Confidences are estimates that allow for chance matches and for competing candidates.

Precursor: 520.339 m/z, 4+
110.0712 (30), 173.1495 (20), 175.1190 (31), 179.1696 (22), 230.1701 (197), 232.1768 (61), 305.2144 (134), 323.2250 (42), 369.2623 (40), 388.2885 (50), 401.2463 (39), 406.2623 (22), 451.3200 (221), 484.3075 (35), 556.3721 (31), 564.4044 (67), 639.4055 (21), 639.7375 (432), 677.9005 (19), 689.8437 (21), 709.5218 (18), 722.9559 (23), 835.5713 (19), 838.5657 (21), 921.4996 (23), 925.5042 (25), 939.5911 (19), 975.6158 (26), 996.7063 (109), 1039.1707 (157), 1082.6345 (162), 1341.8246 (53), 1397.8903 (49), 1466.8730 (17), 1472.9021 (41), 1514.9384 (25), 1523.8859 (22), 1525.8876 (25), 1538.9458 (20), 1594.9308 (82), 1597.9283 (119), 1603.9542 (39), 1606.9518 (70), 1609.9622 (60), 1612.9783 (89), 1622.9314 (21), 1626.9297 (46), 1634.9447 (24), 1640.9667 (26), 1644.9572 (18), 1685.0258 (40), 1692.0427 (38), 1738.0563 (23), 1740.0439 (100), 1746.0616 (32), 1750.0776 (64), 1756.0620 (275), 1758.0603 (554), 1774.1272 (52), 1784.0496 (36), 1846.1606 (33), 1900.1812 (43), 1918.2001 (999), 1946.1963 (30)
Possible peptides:
1. [TMTpro]-K[TMTpro]TEDK[TMTpro]IK[TMTpro] (probable, 90%)
Monoisotopic mass: 2077.3253 Da; Explained intensity: 17%; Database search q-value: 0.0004; Stretches of unproven order: none
Ion assignments: intact tag at 305.21 | b1++ at 369.26 | y1+ at 451.32 | b3++ at 484.31 | y4++ at 556.37 | y2+ at 564.40 | a1+ at 709.52 | b2+ at 838.57 | y3+ at 996.71 | b4+ at 1082.63 | y6+ at 1341.82 | b5+ at 1514.94

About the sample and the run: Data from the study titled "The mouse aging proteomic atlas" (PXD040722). Sample source (organism): Mus musculus. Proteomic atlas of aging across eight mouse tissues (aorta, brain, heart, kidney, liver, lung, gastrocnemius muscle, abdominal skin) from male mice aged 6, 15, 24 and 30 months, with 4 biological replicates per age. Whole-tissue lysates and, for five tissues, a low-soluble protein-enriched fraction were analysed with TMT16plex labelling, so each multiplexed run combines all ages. The sample: strain: C57BL/6J; genotype: wild type; mixed in run: ages 6, 15, 24 and 30 months. The peptides result from digestion with trypsin. Tandem mass spectra were obtained on Orbitrap Fusion Lumos.